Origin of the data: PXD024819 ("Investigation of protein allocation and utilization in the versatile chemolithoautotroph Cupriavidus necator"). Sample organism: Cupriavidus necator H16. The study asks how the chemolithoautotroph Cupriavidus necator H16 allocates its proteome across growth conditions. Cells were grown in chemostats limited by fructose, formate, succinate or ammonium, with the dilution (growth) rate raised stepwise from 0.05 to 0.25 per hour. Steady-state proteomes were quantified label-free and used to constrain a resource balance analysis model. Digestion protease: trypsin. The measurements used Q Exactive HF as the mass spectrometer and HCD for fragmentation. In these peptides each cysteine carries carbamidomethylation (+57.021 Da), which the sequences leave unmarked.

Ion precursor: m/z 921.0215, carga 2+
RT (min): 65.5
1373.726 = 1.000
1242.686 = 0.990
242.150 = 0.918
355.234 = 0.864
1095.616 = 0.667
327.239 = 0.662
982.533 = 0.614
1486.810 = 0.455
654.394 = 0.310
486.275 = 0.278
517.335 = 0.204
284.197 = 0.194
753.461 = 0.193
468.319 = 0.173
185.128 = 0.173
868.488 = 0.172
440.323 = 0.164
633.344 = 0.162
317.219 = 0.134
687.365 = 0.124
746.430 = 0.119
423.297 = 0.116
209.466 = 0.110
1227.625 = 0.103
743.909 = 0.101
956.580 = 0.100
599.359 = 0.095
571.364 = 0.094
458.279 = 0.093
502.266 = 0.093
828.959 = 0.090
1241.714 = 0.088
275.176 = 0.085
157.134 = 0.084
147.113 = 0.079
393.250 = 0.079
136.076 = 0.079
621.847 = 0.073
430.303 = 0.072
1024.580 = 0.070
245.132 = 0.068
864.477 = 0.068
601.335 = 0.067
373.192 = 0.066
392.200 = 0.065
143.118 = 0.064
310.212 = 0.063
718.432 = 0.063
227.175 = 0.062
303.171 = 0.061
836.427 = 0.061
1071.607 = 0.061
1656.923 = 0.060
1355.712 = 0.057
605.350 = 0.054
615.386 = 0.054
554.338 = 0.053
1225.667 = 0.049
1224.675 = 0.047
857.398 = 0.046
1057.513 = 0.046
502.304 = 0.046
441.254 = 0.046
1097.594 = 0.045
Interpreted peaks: y(1) +K (147.113) | y(3) +GL (317.219) | y(4) +L (430.303) | y(5) +S (517.335) | y(6) +H (654.394) | y(7) +V (753.461) | y(8) +D (868.488) | y(9) +N (982.533) | y(10) +I (1095.616) | y(11) +F (1242.686) | y(11)++ (621.847) | y(12) +M (1373.726) | y(12)++ (687.365) | y(13) +L (1486.810) | y(13)++ (743.909) | y(15) +GL (1656.923) | y(15)++ (828.959) | y(16)++ +A (864.477) | b(2) +IA (185.128) | b(3) +G (242.150) | b(4) +L (355.234) | b(5) +L (468.319) | b(6) +M (599.359) | b(7) +F (746.430) | y(11)-H2O (1224.675) | y(11)-NH3 (1225.667) | y(12)-H2O (1355.712) | a(2) (157.134) | a(4) (327.239) | a(5) (440.323) | a(6) (571.364) | a(7) (718.432) | internal LL (227.175) | internal LM (245.132) | internal GLL (284.197) | internal LMF (392.200)
Peptide candidates:
1. IAGLLMFINDVHSLGLK 99%
Chemical formula: C85H141N21O22S
Mass error: +0.2 ppm
Protein match: ABC transporter substrate-binding protein (H16_A3660, Q0K5K4)
Location: 252-268
Observed mass: 1840.028 Da
Residues whose order the peaks leave open: G15-L16